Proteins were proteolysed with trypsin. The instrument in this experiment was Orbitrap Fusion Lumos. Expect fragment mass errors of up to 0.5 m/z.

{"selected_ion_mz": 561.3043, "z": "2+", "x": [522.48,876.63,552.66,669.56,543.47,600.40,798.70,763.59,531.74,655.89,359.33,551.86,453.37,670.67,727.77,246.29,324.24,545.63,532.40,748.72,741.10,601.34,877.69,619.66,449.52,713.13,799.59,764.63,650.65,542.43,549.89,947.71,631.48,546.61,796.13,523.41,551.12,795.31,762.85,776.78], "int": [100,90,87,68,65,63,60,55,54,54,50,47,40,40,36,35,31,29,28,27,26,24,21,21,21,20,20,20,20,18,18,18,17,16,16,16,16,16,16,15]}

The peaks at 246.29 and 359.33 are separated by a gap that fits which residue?
The residue matching the gap of 113.04 is leucine or isoleucine (L/I), residue mass 113.08.

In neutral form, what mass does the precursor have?
Using (m/z − 1.00728) × 2, the mass is 1120.594 Da.

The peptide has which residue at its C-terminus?
It is arginine (R).

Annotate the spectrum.
y2 +AR	246.29
y3 +I	359.33
y4 +Y	522.48
y5 +F	669.56
y6 +E	798.70
y7++ +V	449.52
b3 +(-17.03)-QLV	324.24
b4 +E	453.37
b5 +F	600.40
b6 +Y	763.59
b7 +I	876.63
b8 +A	947.71
precursor-H2O++	552.66
y4 13C	523.41
b5 13C	601.34
b6 13C	764.63
y6 13C	799.59
b7 13C	877.69

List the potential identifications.
1) (-17.03)-QLVEFYIAR [firm, 99%]

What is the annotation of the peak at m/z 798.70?
What appears at m/z 798.70 is y6, namely the last 6 residues (EFYIAR), charge 1+.

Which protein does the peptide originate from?
Amidase domain-containing protein (SELMODRAFT_234908, D8SRE6), residues 39 to 47; number of other genes with the same peptide: 1.

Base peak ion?
The ion at m/z 522.48 is y4, corresponding to the last 4 residues (YIAR), charge 1+.